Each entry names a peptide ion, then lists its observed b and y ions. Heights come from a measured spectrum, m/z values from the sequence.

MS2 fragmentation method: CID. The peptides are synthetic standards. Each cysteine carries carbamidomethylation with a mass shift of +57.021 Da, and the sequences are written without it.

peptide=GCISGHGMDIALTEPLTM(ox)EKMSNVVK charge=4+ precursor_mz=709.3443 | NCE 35
218.059	2	b2
230.150	1	y4++
246.181	1	y2
269.158	1	y7+++
312.172	1	y8+++
331.143	2	b3
335.142	1	b7++
339.186	1	y6++
345.250	1	y3
361.184	1	y9+++
394.867	1	y10+++
403.234	1	y7++
418.175	2	b4
432.561	1	y11+++
458.176	4	b9++
459.293	4	y4
464.912	2	y12+++
467.755	1	y8++
475.197	2	b5
507.927	3	y13+++
514.718	16	b10++
541.273	9	y9++
541.609	9	y14+++
546.325	2	y5
550.237	29	b11++
579.304	19	y15+++
591.797	22	y10++
602.983	5	y16+++
606.779	32	b12++
612.256	2	b6
640.678	6	y17+++
648.339	13	y11++
657.302	21	b13++
669.277	5	b7
677.365	6	y6
679.020	6	y18+++
696.865	100	y12++
721.824	2	b14++
722.700	5	y19+++
741.707	2	y20+++
761.386	39	y13++
763.684	4	b21+++
770.350	15	b15++
792.695	3	b22+++
800.318	7	b8
805.460	2	y7
806.401	7	y22+++
811.910	91	y14++
830.709	6	b23+++
835.411	27	y23+++
863.732	1	b24+++
868.452	73	y15++
873.106	30	y24+++
877.416	4	b17++
903.971	35	y16++
915.345	11	b9
926.450	8	y25+++
934.503	5	y8
950.934	3	b18++
960.513	3	y17++
1015.455	2	b19++
1018.026	3	y18++
1028.429	7	b10
1079.502	1	b20++
1081.538	1	y9
1083.546	1	y19++
1099.466	10	b11
1112.057	1	y20++
1180.587	1	y21++
1182.586	4	y10
1188.539	1	b22++
1212.550	1	b12
1245.560	1	b23++
1252.613	1	y23++
1295.670	1	y11
1313.598	1	b13
1344.629	1	b25++
1392.723	1	y12
1442.640	1	b14

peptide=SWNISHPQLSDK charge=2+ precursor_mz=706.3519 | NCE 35
262.140	5	y2
274.119	24	b2
344.187	3	y6++
349.172	11	y3
363.172	1	b6++
388.162	20	b3
456.233	7	y8++
462.256	11	y4
501.246	15	b4
512.775	2	y9++
532.270	2	b9++
569.796	49	y10++
588.278	9	b5
590.314	7	y5
633.299	3	b11++
662.836	12	y11++
687.367	100	y6
725.337	19	b6
822.389	3	b7
824.426	42	y7
911.458	100	y8
950.448	11	b8
1024.542	25	y9
1063.532	22	b9
1138.585	27	y10
1150.564	6	b10
1265.591	18	b11

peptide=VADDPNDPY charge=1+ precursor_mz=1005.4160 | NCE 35
279.134	1	y2
286.140	1	b3
394.161	2	y3
401.167	3	b4
498.219	2	b5
508.204	1	y4
605.257	33	y5
612.262	7	b6
720.284	10	y6
727.289	100	b7
824.342	6	b8
835.310	4	y7
906.348	1	y8

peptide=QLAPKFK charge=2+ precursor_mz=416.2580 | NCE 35
147.113	5	y1
242.150	43	b2
260.168	7	y4++
294.181	8	y2
295.687	13	y5++
313.187	24	b3
352.229	4	y6++
422.276	4	y3
519.329	70	y4
538.335	3	b5
590.366	100	y5
685.403	10	b6
703.450	14	y6

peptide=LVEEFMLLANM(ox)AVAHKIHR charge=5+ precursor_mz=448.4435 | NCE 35
142.425	1	y3+++
175.119	1	y1
185.124	2	y4+++
213.135	2	y3++
213.160	2	b2
254.489	1	y6+++
277.182	1	y4++
287.512	1	y7+++
311.191	1	y8+++
312.178	1	y2
342.202	1	b3
360.203	1	y9+++
381.230	3	y6++
398.217	9	y10+++
425.262	1	y3
459.591	100	y12+++
466.283	2	y8++
471.245	4	b4
539.801	1	y9++
540.966	6	y14+++
553.357	1	y4
589.988	4	y15+++
596.822	4	y10++
605.316	1	b16+++
618.313	18	b5
632.341	6	y11++
633.003	2	y16+++
688.697	1	b18+++
688.883	1	y12++
690.416	1	y5
709.040	1	y18+++
745.425	1	y13++
749.354	16	b6
761.453	1	y6
860.521	1	y7
862.438	8	b7
884.479	1	y15++
931.558	1	y8
975.522	1	b8
1046.559	1	b9
1160.602	1	b10

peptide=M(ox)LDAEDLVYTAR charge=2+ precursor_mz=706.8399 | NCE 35
246.156	5	y2
261.127	13	b2
347.204	23	y3
376.154	15	b3
419.227	1	y7++
447.191	16	b4
510.267	100	y4
519.267	1	y9++
576.233	20	b5
609.336	35	y5
633.322	1	y11++
691.260	12	b6
722.420	18	y6
804.344	18	b7
837.446	43	y7
903.413	48	b8
966.489	40	y8
1037.526	34	y9
1066.476	17	b9
1152.553	54	y10
1167.524	6	b10
1238.561	2	b11
1265.637	5	y11

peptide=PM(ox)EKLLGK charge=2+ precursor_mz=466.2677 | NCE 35
147.113	10	y1
204.134	40	y2
245.095	37	b2
308.162	1	b5++
317.218	31	y3
364.704	4	b6++
374.138	21	b3
393.215	4	b7++
417.741	75	y7++
430.302	20	y4
502.233	19	b4
558.397	31	y5
615.317	24	b5
687.440	100	y6
728.401	67	b6
785.423	38	b7
834.475	29	y7

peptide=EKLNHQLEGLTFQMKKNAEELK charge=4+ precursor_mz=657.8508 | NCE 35
186.118	1	b3++
195.123	1	y3++
208.115	1	b5+++
243.140	3	b4++
250.801	1	b6+++
258.145	1	b2
260.197	15	y2
295.163	1	y5++
311.669	4	b5++
320.522	1	y8+++
331.510	1	b8+++
350.517	1	b9+++
352.185	2	y6++
364.202	1	y9+++
371.229	4	b3
375.698	3	b6++
388.212	1	b10+++
389.239	3	y3
416.232	5	y7++
432.240	5	b7++
480.280	7	y8++
485.272	3	b4
489.594	6	y12+++
496.762	7	b8++
513.604	2	b13+++
518.282	2	y4
525.272	2	b9++
527.289	5	y13+++
545.800	6	y9++
546.296	8	y14+++
557.284	2	b14+++
581.814	4	b10++
589.310	9	y15+++
589.319	9	y5
609.829	6	y10++
622.331	10	b5
632.338	7	b11++
642.680	5	b16+++
669.691	4	y17+++
680.695	2	b17+++
683.363	20	y11++
703.362	11	y6
704.374	7	b18+++
705.872	4	b12++
715.377	19	y18+++
733.887	57	y12++
747.388	12	b19+++
750.389	3	b6
753.391	19	y19+++
769.902	7	b13++
791.086	56	y20+++
818.940	100	y14++
828.097	7	b21+++
831.457	12	y7
833.784	4	y21+++
835.422	3	b14++
863.473	5	b7
883.461	68	y15++
899.469	3	b15++
940.003	44	y16++
959.552	9	y8
963.517	2	b16++
992.516	1	b8
1004.033	7	y17++
1020.538	1	b17++
1049.537	1	b9
1072.562	4	y18++
1090.593	3	y9
1120.578	1	b19++
1129.583	1	y19++
1162.621	1	b10
1218.651	1	y10
1263.669	1	b11
1365.719	1	y11
1410.738	1	b12
1466.767	1	y12

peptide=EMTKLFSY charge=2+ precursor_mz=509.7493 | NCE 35
182.081	39	y1
261.090	4	b2
269.113	100	y2
329.184	13	y5++
362.138	3	b3
379.708	5	y6++
416.182	23	y3
419.212	25	b7++
445.228	3	y7++
490.233	2	b4
529.266	27	y4
603.317	1	b5
657.361	12	y5
750.385	4	b6
758.408	14	y6
837.417	26	b7
889.449	1	y7

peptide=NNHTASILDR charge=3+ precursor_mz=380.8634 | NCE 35
175.119	3	y1
202.119	14	y3++
229.093	1	b2
234.104	1	b4++
258.661	16	y4++
269.622	7	b5++
290.146	26	y2
302.177	15	y5++
313.138	7	b6++
366.152	2	b3
369.680	25	b7++
388.219	1	y7++
403.230	100	y3
426.222	8	b8++
456.749	2	y8++
467.200	1	b4
483.736	1	b9++
513.770	4	y9++
516.314	13	y4
538.237	12	b5
603.346	9	y5
625.269	12	b6
674.383	1	y6
738.353	7	b7
775.431	1	y7